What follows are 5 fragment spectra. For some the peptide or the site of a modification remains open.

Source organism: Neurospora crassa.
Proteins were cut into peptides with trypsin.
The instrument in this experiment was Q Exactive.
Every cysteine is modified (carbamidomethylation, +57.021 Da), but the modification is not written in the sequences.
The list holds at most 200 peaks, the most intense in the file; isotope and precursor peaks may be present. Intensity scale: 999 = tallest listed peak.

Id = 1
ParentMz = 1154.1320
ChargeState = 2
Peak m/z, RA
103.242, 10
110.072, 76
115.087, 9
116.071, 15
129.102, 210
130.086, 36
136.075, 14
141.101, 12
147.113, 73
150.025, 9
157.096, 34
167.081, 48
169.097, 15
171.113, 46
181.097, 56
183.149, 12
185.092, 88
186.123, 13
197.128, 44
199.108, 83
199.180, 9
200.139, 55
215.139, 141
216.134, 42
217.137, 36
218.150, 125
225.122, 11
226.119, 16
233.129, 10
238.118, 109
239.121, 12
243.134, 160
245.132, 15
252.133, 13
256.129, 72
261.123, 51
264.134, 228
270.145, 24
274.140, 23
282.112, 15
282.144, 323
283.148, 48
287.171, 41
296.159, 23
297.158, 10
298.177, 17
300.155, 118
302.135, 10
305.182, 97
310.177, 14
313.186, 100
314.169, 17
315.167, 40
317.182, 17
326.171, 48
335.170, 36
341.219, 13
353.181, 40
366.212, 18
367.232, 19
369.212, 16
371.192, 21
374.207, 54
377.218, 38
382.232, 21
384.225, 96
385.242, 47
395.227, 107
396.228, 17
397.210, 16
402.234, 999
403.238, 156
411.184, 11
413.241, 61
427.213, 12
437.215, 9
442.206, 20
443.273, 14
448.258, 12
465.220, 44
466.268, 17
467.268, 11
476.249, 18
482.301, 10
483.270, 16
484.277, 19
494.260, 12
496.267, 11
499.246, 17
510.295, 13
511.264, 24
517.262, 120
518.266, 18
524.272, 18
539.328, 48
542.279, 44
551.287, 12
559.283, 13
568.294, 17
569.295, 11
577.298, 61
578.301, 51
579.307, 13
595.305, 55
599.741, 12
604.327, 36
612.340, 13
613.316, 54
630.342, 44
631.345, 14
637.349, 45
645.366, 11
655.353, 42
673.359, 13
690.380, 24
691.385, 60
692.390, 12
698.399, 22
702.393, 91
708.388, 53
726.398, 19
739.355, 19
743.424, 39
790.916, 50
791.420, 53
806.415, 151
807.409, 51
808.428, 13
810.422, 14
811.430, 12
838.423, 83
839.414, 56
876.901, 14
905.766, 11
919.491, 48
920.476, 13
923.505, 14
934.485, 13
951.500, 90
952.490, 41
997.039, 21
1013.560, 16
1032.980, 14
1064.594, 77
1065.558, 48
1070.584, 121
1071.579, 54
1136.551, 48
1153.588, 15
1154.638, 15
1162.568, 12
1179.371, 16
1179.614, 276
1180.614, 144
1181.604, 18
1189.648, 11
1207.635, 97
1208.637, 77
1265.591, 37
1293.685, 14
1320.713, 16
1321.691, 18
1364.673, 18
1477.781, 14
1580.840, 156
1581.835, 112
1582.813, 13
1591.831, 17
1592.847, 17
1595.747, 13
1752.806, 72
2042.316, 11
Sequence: ELAPTTLPYIHGGNVLIDPSAK as its M+1 isotope (0.99)
PTMs: none | Bonds covered: 15 of 21
Fragment matches: 147.113: y1, 218.150: y2, 305.182: y3, 402.234: y4, 517.262: y5, 630.342: y6, 743.424: y7, 1013.560: y10, 1070.584: y11, 1207.635: y12, 604.327: y12++, 1320.713: y13, 1580.840: y15, 790.916: y15++, 997.039: y19++, 243.134: b2, 314.169: b3, 613.316: b6, 726.398: b7, 1293.685: b12, 129.102: y1-H2O, 130.086: y1-NH3, 200.139: y2-H2O, 287.171: y3-H2O, 384.225: y4-H2O, 499.246: y5-H2O, 612.340: y6-H2O, 1189.648: y12-H2O, 225.122: b2-H2O, 296.159: b3-H2O, 494.260: b5-H2O, 595.305: b6-H2O, 708.388: b7-H2O, 215.139: a2, 141.101: internal AP-CO, 157.096: internal PS-CO, 167.081: internal PS-H2O, 169.097: internal AP, 171.113: internal PT-CO, 181.097: internal PT-H2O, 185.092: internal PS, 199.108: internal PT, 233.129: internal PY-CO, 238.118: internal PSA-H2O, 252.133: internal APT-H2O, 256.129: internal PSA, 261.123: internal PY, 270.145: internal APT, 282.144: internal PTT-H2O, 300.155: internal PTT, 326.171: internal IDP, 371.192: internal APTT, 374.207: internal LPY, 413.241: internal PTTL, 510.295: internal PTTLP, 511.264: internal PYIH, 673.359: internal PTTLPY, 110.072: imm. H, 136.075: imm. Y, 239.121: internal PSA-H2O isotope, 283.148: internal PTT-H2O isotope, 403.238: y4 isotope, 518.266: y5 isotope, 631.345: y6 isotope, 791.420: y15++ isotope, 1071.579: y11 isotope, 1208.637: y12 isotope, 1581.835: y15 isotope

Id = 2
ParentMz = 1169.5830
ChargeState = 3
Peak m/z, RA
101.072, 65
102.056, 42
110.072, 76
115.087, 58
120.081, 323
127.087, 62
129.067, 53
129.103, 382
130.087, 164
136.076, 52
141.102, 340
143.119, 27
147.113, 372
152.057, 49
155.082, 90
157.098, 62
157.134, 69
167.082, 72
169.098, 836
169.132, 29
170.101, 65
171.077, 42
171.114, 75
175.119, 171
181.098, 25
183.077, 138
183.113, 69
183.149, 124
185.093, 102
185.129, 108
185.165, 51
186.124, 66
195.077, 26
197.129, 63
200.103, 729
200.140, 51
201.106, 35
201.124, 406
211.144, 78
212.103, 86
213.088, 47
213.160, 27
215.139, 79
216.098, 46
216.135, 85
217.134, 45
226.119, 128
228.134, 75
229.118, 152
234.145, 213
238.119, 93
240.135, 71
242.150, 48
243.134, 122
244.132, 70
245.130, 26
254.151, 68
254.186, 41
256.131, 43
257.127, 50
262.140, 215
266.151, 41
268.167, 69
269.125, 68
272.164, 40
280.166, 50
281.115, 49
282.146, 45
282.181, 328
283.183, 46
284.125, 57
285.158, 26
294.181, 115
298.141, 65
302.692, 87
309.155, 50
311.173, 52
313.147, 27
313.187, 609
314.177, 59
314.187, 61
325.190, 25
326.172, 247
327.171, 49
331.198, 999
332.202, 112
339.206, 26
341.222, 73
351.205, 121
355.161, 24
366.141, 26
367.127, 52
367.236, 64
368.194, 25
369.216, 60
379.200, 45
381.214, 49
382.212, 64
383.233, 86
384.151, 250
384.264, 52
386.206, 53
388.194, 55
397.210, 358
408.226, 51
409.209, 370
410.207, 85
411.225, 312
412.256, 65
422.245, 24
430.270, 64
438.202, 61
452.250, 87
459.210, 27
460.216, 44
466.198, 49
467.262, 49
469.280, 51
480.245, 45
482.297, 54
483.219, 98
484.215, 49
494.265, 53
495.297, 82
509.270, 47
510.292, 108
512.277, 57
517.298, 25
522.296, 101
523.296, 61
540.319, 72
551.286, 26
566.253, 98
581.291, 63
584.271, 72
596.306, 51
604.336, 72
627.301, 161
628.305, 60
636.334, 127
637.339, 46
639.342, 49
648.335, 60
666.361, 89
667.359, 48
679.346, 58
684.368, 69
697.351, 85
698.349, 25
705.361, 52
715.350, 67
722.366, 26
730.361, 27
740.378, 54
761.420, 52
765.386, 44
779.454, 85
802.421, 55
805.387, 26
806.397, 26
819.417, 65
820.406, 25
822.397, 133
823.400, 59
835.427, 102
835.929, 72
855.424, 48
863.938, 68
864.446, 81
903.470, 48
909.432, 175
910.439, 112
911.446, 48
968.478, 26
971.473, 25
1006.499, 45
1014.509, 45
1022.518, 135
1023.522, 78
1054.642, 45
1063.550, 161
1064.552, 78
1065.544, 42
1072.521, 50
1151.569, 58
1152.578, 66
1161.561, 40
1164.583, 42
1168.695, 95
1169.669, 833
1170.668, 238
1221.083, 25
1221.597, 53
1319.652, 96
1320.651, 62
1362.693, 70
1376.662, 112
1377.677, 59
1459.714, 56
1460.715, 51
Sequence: AQLVGAGSLPNGDVTLSTGPLT[Phospho]GPAELSGENIFDK as its M+1 isotope (0.85)
PTMs: phosphorylation on T22 | Bonds covered: 19 of 34
Fragment matches: 147.113: y1, 262.140: y2, 409.209: y3, 522.296: y4, 636.334: y5, 765.386: y6, 822.397: y7, 909.432: y8, 1022.518: y9, 1151.569: y10, 1319.652: y12, 1376.662: y13, 1221.083: y23++, 200.103: b2, 313.187: b3, 412.256: b4, 469.280: b5, 540.319: b6, 684.368: b8, 129.103: y1-H2O, 130.087: y1-NH3, 244.132: y2-H2O, 1459.714: y14-H3PO4, 730.361: y14-H3PO4++, 835.427: y16-H3PO4++, 863.938: y17-H3PO4++, 183.077: b2-NH3, 452.250: b5-NH3, 666.361: b8-H2O, 1362.693: b15-H2O, 384.264: a4, 216.098: internal AGS, 226.119: internal GPA, 228.134: internal VGA, 238.119: internal TGP-H2O, 256.131: internal TGP, 268.167: internal GPL, 269.125: internal PNG, 285.158: internal VGAG, 298.141: internal PAE, 325.190: internal LPN, 355.161: internal GPAE, 369.216: internal TGPL, 382.212: internal LPNG, 384.151: internal PNGD, 411.225: internal PAEL, 483.219: internal PNGDV, 584.271: internal PNGDVT, 101.072: imm. Q, 102.056: imm. E, 120.081: imm. F, 201.106: b2 isotope, 314.187: b3 isotope, 523.296: y4 isotope, 637.339: y5 isotope, 667.359: b8-H2O isotope, 823.400: y7 isotope, 835.929: y16-H3PO4++ isotope, 864.446: y17-H3PO4++ isotope, 910.439: y8 isotope, 911.446: y8 2nd isotope, 1023.522: y9 isotope, 1152.578: y10 isotope, 1320.651: y12 isotope, 1377.677: y13 isotope, 1460.715: y14-H3PO4 isotope

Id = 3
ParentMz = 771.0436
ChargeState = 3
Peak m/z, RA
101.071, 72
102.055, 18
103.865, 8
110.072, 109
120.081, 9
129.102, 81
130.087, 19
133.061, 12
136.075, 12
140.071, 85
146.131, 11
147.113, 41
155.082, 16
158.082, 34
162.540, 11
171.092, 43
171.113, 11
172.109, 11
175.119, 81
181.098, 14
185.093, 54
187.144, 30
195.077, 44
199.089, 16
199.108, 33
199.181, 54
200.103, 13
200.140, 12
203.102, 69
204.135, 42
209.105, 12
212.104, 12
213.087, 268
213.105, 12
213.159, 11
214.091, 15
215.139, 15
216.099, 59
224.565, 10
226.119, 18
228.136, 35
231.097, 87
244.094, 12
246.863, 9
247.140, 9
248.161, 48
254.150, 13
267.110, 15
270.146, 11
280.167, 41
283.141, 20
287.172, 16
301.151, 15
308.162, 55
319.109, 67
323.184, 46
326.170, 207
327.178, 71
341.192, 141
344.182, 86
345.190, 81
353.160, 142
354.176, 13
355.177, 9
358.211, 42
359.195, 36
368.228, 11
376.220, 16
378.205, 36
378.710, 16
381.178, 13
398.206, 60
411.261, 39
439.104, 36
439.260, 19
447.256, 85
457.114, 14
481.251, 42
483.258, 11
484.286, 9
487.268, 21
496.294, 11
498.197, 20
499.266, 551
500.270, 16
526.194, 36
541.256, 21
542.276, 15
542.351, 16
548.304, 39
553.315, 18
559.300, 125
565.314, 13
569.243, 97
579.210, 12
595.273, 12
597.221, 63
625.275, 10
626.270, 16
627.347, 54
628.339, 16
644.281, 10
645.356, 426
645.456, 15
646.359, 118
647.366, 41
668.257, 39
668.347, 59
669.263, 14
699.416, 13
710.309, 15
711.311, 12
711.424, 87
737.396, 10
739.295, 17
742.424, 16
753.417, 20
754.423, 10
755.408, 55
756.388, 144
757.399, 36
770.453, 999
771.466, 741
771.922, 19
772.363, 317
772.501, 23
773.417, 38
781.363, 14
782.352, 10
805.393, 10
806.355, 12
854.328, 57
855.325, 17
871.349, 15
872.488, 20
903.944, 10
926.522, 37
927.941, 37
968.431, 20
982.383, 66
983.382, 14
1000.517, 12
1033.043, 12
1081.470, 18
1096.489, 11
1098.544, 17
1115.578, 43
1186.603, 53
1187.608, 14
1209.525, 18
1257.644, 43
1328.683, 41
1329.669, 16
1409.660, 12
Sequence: ETLIGSDEHAAADQVQPTAQTK as its M+1 isotope (0.99)
PTMs: none | Bonds covered: 14 of 21
Fragment matches: 147.113: y1, 248.161: y2, 376.220: y3, 447.256: y4, 548.304: y5, 645.356: y6, 323.184: y6++, 773.417: y7, 872.488: y8, 1115.578: y10, 1186.603: y11, 1257.644: y12, 1328.683: y13, 231.097: b2, 344.182: b3, 129.102: y1-H2O, 130.087: y1-NH3, 358.211: y3-H2O, 359.195: y3-NH3, 627.347: y6-H2O, 755.408: y7-H2O, 756.388: y7-NH3, 378.205: y7-H2O++, 1098.544: y10-NH3, 213.087: b2-H2O, 326.170: b3-H2O, 439.260: b4-H2O, 102.055: a1, 203.102: a2, 171.113: internal IG, 172.109: internal AQ-CO, 181.098: internal PT-H2O, 187.144: internal TL-CO, 199.108: internal PT, 200.103: internal AQ, 200.140: internal QV-CO, 209.105: internal HA, 215.139: internal TL, 216.099: internal DQ-CO, 226.119: internal QP, 228.136: internal QV, 244.094: internal DQ, 267.110: internal EH, 270.146: internal PTA, 283.141: internal TAQ-H2O, 301.151: internal TAQ, 398.206: internal QPTA, 101.071: imm. Q, 110.072: imm. H, 214.091: b2-H2O isotope, 378.710: y7-H2O++ isotope, 646.359: y6 isotope, 647.366: y6 2nd isotope, 1187.608: y11 isotope

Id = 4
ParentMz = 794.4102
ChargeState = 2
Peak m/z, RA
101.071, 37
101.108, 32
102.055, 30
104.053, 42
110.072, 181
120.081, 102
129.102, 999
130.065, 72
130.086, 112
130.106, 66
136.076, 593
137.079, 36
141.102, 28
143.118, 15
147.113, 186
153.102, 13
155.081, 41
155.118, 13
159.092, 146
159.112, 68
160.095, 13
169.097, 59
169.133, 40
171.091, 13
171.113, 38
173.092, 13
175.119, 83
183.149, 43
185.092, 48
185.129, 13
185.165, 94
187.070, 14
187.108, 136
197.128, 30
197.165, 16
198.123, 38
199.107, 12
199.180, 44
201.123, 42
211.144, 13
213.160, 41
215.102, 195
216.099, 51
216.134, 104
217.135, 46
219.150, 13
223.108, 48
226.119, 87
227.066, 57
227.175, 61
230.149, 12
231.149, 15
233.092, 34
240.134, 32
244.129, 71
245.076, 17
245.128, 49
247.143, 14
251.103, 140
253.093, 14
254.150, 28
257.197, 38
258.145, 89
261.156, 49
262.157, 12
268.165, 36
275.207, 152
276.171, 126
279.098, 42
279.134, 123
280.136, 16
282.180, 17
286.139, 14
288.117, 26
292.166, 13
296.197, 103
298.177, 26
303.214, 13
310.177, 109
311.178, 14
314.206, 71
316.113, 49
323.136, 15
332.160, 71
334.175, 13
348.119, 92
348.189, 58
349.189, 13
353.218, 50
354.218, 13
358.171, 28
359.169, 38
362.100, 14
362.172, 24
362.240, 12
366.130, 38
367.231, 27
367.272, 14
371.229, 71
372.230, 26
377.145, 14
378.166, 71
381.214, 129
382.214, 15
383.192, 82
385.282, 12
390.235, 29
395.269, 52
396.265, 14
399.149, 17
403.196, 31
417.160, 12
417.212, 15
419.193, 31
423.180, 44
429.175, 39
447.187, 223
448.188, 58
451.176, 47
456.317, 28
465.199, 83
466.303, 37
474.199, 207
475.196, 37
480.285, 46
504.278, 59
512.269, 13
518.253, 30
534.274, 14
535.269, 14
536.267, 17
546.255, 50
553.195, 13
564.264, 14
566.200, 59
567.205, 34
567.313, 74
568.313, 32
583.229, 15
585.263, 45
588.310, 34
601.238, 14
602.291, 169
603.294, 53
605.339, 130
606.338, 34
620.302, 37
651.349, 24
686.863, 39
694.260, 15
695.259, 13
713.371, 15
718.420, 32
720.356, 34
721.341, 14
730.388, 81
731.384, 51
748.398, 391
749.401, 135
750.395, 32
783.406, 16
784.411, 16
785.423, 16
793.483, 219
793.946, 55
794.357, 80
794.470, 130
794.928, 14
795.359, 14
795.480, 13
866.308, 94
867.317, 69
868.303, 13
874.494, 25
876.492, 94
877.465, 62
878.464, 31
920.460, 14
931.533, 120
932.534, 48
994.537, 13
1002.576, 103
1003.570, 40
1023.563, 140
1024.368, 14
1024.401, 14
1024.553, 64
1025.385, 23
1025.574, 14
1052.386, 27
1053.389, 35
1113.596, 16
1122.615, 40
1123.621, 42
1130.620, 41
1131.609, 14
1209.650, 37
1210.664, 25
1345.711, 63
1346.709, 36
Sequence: VDYSVFKPFNDKK as its M+1 isotope (0.99)
PTMs: none | Bonds covered: 11 of 12
Fragment matches: 147.113: y1, 275.207: y2, 390.235: y3, 504.278: y4, 651.349: y5, 748.398: y6, 876.492: y7, 1023.563: y8, 1209.650: y10, 605.339: y10++, 686.863: y11++, 215.102: b2, 378.166: b3, 465.199: b4, 564.264: b5, 129.102: y1-H2O, 130.086: y1-NH3, 257.197: y2-H2O, 730.388: y6-H2O, 447.187: b4-H2O, 546.255: b5-H2O, 187.108: a2, 536.267: a5, 334.175: internal SVF, 348.119: internal DYS-H2O, 358.171: internal NDK, 359.169: internal PFN, 366.130: internal DYS, 377.145: internal FND, 474.199: internal PFND, 602.291: internal PFNDK, 101.108: imm. K, 120.081: imm. F, 136.076: imm. Y, 130.106: y1-H2O isotope, 137.079: imm. Y isotope, 448.188: b4-H2O isotope, 603.294: internal PFNDK isotope, 749.401: y6 isotope, 1210.664: y10 isotope

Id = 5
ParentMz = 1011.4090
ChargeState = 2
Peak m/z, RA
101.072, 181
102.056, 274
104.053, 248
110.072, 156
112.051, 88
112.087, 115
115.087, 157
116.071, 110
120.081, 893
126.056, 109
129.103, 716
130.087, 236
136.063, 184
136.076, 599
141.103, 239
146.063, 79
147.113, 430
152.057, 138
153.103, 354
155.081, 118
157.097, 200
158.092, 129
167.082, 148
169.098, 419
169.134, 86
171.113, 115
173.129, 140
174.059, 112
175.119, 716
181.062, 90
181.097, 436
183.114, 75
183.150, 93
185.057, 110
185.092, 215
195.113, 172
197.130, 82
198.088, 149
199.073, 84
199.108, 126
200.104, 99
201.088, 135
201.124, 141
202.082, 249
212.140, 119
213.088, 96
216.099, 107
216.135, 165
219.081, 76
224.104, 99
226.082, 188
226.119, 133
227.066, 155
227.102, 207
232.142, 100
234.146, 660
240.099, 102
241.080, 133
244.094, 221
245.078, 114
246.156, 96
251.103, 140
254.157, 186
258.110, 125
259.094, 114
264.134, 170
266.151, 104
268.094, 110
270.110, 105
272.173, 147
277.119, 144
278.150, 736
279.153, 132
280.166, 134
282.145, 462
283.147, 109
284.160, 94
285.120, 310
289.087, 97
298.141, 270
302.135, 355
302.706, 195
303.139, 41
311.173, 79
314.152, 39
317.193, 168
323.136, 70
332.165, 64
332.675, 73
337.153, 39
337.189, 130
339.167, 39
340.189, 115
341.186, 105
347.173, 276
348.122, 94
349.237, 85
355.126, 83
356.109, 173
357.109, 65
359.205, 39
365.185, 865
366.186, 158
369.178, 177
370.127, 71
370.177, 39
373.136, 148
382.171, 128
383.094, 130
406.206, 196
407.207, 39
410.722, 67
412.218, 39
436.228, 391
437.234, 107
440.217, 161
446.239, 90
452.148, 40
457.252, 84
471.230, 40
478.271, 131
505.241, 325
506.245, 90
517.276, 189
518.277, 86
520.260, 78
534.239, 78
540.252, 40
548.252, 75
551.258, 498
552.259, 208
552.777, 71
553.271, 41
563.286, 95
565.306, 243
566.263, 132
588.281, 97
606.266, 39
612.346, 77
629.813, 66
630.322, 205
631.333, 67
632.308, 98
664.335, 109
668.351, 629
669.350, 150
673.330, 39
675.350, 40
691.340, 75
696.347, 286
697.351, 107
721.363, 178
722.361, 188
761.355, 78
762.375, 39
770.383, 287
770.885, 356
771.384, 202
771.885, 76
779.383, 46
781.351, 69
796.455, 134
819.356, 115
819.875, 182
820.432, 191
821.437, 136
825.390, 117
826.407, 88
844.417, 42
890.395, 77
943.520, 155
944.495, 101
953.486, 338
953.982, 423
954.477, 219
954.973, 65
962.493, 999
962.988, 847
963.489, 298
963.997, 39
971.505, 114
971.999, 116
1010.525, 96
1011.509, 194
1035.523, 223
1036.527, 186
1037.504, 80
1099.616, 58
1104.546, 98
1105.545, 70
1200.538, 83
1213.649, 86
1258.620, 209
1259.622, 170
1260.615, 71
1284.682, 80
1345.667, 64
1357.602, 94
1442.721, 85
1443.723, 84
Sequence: SNT[Phospho]PPSPGS[Phospho]PLEMSIMSK as its M+2 isotope (0.80); alternatively SNT[Phospho]PPS[Phospho]PGSPLEMSIMSK as its M+2 isotope (0.05)
The peaks do not settle the modification site.
Fragment matches, taking the likeliest candidate: 147.113: y1, 234.146: y2, 365.185: y3, 478.271: y4, 565.306: y5, 696.347: y6, 825.390: y7, 1035.523: y9, 819.356: y15++, 202.082: b2, 383.094: b3, 129.103: y1-H2O, 130.087: y1-NH3, 216.135: y2-H2O, 347.173: y3-H2O, 1104.546: y10-H3PO4, 552.777: y10-H3PO4++, 1258.620: y12-H3PO4, 629.813: y12-H3PO4++, 1345.667: y13-H3PO4, 673.330: y13-H3PO4++, 1442.721: y14-H3PO4, 770.383: y15-H3PO4++, 185.057: b2-NH3, 285.120: b3-H3PO4, 382.171: b4-H3PO4, 566.263: b6-H3PO4, 264.134: internal PPS-H2O, 282.145: internal PPS, 314.152: internal MSI-H2O, 332.165: internal MSI, 339.167: internal PSPG, 340.189: internal PLE, 348.122: internal EMS, 471.230: internal PLEM, 102.056: imm. E, 104.053: imm. M, 283.147: internal PPS isotope, 366.186: y3 isotope, 697.351: y6 isotope, 770.885: y15-H3PO4++ isotope, 771.384: y15-H3PO4++ 2nd isotope, 771.885: y15-H3PO4++ 3rd isotope, 1036.527: y9 isotope, 1105.545: y10-H3PO4 isotope, 1259.622: y12-H3PO4 isotope, 1260.615: y12-H3PO4 2nd isotope, 1443.723: y14-H3PO4 isotope